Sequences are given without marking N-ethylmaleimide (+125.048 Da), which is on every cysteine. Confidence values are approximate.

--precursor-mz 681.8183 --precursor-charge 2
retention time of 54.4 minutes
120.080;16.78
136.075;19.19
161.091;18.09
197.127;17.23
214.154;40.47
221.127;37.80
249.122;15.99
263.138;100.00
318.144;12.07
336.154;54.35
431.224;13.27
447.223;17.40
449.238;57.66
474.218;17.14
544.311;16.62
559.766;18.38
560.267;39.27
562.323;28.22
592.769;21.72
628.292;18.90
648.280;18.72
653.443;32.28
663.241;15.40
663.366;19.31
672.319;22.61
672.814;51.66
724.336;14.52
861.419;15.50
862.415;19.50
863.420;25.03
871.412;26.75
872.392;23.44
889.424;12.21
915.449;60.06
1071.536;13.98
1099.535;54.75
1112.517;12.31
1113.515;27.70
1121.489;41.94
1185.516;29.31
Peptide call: QIFESHFPSEAA [favoured, 75%] or something else [outside chance, 25%]
Annotation: 161.091 y(2) | 474.218 y(5) | 1121.489 y(10) | 889.424 b(7) | 724.336 b(6)-H2O | 871.412 b(7)-H2O | 872.392 b(7)-NH3 | 1185.516 b(10)-NH3 | 592.769 b(10)-H2O++ | 628.292 b(11)-H2O++ | 214.154 a(2) | 861.419 a(7) | 672.814 precursor-H2O++ | 120.080 Imm-F

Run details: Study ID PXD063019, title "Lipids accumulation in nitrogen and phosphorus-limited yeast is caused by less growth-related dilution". Species listed for the study: Yarrowia lipolytica and Rhodotorula toruloides. Recorded for this sample: strain: IFO0880; material: cells; method: label-free data-dependent acquisition, Orbitrap Fusion Lumos. Cleavage enzyme: trypsin. For these spectra the fragmentation method was HCD.